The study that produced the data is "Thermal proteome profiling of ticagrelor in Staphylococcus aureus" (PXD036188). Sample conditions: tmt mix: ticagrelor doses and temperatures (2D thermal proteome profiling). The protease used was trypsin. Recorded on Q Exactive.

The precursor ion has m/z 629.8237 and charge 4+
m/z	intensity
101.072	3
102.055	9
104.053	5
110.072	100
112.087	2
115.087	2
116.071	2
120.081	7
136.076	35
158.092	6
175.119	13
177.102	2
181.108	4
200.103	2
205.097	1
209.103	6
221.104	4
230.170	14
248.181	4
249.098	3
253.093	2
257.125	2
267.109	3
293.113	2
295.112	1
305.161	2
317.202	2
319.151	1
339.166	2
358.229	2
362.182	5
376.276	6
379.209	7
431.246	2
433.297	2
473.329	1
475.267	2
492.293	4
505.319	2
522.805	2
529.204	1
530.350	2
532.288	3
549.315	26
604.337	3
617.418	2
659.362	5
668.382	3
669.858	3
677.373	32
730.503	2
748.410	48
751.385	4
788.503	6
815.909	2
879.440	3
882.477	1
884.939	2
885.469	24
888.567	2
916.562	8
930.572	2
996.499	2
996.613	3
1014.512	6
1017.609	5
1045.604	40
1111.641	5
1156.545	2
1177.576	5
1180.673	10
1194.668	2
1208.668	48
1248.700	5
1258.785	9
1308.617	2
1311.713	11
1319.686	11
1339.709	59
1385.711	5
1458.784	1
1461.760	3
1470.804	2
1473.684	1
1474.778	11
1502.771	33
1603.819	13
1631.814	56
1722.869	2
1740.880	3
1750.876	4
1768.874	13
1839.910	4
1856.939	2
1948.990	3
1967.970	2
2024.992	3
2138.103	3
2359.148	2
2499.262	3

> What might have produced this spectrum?
[+229.1629]-SNK[+229.1629]QEYMYEHAQGLGFR - firm, 99%

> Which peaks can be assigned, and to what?
101.072 [Q immonium]; 102.055 [E immonium]; 104.053 [M immonium]; 110.072 [H immonium]; 112.087 [R-NH3 immonium]; 120.081 [F immonium]; 136.076 [Y immonium]; 158.092 [y1-NH3]; 175.119 [y1]; 177.102 [int GF-CO]; 181.108 [int HA-CO]; 200.103 [int AQ]; 205.097 [int GF]; 209.103 [int HA]; 230.170 [tag ion]; 249.098 [int EH-H2O]; 257.125 [int AQG]; 267.109 [int EH]; 293.113 [int EY]; 295.112 [int YM]; 305.161 [y2-NH3]; 317.202 [b1]; 362.182 [y3-NH3]; 379.209 [y3]; 431.246 [b2]; 475.267 [y4-NH3]; 492.293 [y4]; 532.288 [y5-NH3]; 549.315 [y5]; 677.373 [y6]; 748.410 [y7]; 788.503 [b3]; 884.939 [b10 2+]; 885.469 [y8]; 888.567 [a4]; 916.562 [b4]; 996.499 [y9-H2O]; 1014.512 [y9]; 1017.609 [a5]; 1045.604 [b5]; 1177.576 [y10]; 1180.673 [a6]; 1208.668 [b6]; 1308.617 [y11]; 1311.713 [a7]; 1339.709 [b7]; 1474.778 [a8]; 1502.771 [b8]; 1603.819 [a9]; 1631.814 [b9]; 1740.880 [a10]; 1750.876 [b10-H2O]; 1768.874 [b10]; 1839.910 [b11]; 1967.970 [b12]; 2024.992 [b13]

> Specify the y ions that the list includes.
y1, y3, y4, y5, y6, y7, y8, y9, y10 and y11.

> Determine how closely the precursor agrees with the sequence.
m/z calculated: 629.8244. Resulting error: -1.1 ppm.